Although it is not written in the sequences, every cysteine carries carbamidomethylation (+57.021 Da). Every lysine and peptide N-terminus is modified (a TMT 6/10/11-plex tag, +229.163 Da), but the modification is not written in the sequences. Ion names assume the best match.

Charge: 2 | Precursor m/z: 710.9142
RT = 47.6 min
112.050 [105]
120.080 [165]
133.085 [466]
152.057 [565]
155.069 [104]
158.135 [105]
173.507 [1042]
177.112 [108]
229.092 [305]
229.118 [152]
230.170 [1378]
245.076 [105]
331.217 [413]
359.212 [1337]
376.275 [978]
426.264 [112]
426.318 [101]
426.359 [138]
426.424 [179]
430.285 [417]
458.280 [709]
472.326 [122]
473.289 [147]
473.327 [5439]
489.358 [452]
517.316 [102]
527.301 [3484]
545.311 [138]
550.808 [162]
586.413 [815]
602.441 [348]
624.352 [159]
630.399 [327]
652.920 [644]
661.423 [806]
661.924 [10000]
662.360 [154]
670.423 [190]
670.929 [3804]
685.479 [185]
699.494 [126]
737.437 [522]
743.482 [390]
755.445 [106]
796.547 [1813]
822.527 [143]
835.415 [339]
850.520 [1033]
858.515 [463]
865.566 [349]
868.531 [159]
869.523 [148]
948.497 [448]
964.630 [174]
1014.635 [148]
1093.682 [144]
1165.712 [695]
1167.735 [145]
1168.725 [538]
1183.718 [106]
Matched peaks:
y1 376.275
y2 473.327
y3 586.413
y4 699.494
y5 796.547
b1 359.212
b2 458.280
b5 835.415
b6 948.497
y6-H3PO4 865.566
y7-H3PO4 964.630
b3-H3PO4 527.301
b4-H3PO4 624.352
b5-H3PO4 737.437
b6-H3PO4 850.520
a1 331.217
a2 430.285
p-H3PO4++ 661.924
cleaved tag 230.170
Likeliest peptide: EVS[Phospho]PLLPK (0.99)
Formula: C57[13C]8H112N11[15N]2O19P
Intensity explained: 67%
From protein: Zinc finger homeobox protein 3 (ZFHX3, Q15911)
Protein positions: 3430-3437
Neutral mass: 1419.814 Da
Order taken from the database: none

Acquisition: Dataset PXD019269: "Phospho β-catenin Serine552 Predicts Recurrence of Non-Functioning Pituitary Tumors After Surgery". The analysed material came from Homo sapiens. Sample details: material: pituitary tumour tissue; clinical group: non-functioning pituitary tumour; extract: TiO2 phosphopeptide enrichment; tmt channels: non-invasive/non-recurrent (126), invasive (127, 129), recurrent (130); fraction: bRPLC fraction 4. Digestion was done with trypsin. The peptide ions were fragmented by HCD; the mass spectrometer was LTQ Orbitrap.